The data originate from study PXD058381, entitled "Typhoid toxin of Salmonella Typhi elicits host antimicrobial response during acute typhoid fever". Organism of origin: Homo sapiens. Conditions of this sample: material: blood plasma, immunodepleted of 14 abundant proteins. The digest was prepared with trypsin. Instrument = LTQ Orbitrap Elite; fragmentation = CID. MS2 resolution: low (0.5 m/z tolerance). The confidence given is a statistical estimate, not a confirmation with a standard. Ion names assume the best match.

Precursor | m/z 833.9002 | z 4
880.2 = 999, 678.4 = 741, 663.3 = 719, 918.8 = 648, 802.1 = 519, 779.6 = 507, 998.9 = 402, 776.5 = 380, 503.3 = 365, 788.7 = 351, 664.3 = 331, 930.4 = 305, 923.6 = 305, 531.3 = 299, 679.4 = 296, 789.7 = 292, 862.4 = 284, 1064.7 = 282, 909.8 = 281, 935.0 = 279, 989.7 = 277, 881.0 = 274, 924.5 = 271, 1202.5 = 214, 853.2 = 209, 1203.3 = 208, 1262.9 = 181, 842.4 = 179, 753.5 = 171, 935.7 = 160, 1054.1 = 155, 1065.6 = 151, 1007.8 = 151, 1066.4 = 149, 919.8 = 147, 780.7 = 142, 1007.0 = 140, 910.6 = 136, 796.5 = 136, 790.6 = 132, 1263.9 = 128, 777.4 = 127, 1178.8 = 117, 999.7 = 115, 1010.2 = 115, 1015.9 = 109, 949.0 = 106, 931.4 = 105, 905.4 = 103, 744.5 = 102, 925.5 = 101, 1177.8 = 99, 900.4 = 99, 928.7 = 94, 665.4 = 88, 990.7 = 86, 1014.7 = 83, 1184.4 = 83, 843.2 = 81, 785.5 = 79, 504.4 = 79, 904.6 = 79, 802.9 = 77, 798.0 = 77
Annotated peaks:
m/z 531.3: y5
m/z 678.4: y6
m/z 679.4: y6 M+1
m/z 802.1: y22³⁺
m/z 930.4: b8
m/z 931.4: b8 M+1
m/z 1007.0: b18²⁺
m/z 1064.7: b19²⁺
m/z 1177.8: b21²⁺
m/z 1202.5: y22²⁺
Proposed peptides:
1. C[+57.0215]QPVDC[+57.0215]GIPESIENGKVEDPESTLFGSVIR: fairly high
PTMs: carbamidomethylation on C1 and carbamidomethylation on C6; Formula: C141H226N38O51S2; Calculated monoisotopic mass: 3331.5701 Da; Error: +0.5 ppm; Intensity explained: 21%; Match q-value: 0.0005; From protein: Complement C1s subcomponent (C1S, P09871); Location: 354-383